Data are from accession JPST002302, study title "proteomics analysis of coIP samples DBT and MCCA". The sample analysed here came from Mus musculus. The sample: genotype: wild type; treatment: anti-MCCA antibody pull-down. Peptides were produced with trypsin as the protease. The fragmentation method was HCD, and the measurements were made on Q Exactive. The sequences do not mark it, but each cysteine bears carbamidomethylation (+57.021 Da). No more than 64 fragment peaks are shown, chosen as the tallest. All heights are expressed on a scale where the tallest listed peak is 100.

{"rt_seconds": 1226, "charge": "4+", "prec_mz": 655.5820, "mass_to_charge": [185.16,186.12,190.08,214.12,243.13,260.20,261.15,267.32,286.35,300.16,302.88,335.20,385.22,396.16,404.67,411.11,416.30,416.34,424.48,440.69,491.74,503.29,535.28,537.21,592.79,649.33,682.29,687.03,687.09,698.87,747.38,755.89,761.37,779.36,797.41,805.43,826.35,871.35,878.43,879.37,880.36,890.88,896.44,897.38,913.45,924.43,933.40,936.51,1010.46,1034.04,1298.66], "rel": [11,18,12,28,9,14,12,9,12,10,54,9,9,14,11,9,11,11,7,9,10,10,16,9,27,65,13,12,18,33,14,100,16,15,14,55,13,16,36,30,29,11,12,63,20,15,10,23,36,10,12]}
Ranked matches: {"NSSGHAQGSAIVNVLDRPGPCQNLK": "good, 90%"}
Modifications: only the fixed ones; Elemental formula: C108H179N37O37S; Calculated mass: 2618.2983 Da; Matched intensity: 58%; Bonds covered: 11 of 24; Protein match: Titin (Ttn, A2ASS6); Location: 19774-19798; Measured neutral mass: 2618.299 Da; Residues whose order the peaks leave open: N1-Q7, G8-S9, P18-N23, L24-K25
Fragment assignments: [(755.89, "y13^2+"), (649.33, "y11^2+"), (897.38, "b10"), (805.43, "y14^2+"), (1010.46, "b11"), (698.87, "y12^2+"), (879.37, "b10-18"), (880.36, "b10-17"), (214.12, "int. VN"), (592.79, "y10^2+"), (913.45, "y8"), (186.12, "int. VN-28"), (535.28, "y9^2+"), (747.38, "y13-17^2+"), (260.20, "y2"), (826.35, "b9"), (682.29, "b7"), (404.67, "b9-18^2+"), (537.21, "b6-17"), (385.22, "int. LDR")]